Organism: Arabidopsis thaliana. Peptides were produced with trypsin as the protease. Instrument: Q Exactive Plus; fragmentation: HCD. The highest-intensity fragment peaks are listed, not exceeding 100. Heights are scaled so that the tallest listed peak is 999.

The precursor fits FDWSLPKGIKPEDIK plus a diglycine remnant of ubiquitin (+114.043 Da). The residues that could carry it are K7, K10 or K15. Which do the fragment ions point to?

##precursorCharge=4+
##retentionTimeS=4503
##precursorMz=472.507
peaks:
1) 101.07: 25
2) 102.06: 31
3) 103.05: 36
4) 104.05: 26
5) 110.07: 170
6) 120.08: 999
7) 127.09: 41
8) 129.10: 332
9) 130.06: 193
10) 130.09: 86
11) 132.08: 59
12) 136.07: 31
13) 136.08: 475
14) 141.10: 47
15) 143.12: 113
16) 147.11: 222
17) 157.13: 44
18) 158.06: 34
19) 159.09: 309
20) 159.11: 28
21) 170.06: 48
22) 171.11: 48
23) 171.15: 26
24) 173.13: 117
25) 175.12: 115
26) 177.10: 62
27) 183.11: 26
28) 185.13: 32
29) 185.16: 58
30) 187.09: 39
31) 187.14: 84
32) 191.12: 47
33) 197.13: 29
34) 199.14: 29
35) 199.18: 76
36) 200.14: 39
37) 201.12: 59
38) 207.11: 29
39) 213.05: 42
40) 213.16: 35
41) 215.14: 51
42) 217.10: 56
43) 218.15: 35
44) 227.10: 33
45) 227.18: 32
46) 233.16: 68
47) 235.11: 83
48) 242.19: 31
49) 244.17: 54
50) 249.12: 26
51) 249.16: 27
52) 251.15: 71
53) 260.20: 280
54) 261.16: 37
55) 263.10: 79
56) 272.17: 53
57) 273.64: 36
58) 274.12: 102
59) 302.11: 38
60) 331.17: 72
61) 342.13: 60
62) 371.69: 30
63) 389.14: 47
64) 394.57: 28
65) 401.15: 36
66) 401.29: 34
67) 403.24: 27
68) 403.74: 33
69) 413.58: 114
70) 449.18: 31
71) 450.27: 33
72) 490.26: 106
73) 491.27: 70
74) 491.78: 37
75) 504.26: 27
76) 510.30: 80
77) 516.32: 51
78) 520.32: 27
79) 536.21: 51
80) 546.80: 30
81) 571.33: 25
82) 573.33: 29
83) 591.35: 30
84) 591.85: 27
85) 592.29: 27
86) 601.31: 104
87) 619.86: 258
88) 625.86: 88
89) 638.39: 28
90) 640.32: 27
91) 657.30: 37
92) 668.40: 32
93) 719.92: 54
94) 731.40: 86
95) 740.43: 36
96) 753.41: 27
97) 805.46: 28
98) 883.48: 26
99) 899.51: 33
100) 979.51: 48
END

Modified at K7: FDWSLPK(+114.04)GIKPEDIK. With the modification on K7 there is a fit to y8²⁺ at 450.27 and y8 at 899.51; with it on K10 there is not. Ion evidence (y1 at 147.11, y2 at 260.20 and y8²⁺ at 450.27) fits K7, not K15.

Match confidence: 0.95
Other candidates: FDWSLPKGIK(+114.04)PEDIK [0.05]
Fragment annotation, assuming the first:
102.06 E immonium
120.08 F immonium
129.10 y1-H2O
130.09 y1-NH3
147.11 y1
159.09 W immonium
235.11 a2
242.19 y2-H2O
260.20 y2
263.10 b2
342.13 internal-PED
389.14 internal-DWS
413.58 y10³⁺
449.18 b3
450.27 y8²⁺
510.30 internal-LPK(+114.04)G
536.21 b4
571.33 y9²⁺
619.86 y10²⁺
638.39 internal-PK(+114.04)GIK
719.92 y12²⁺
899.51 y8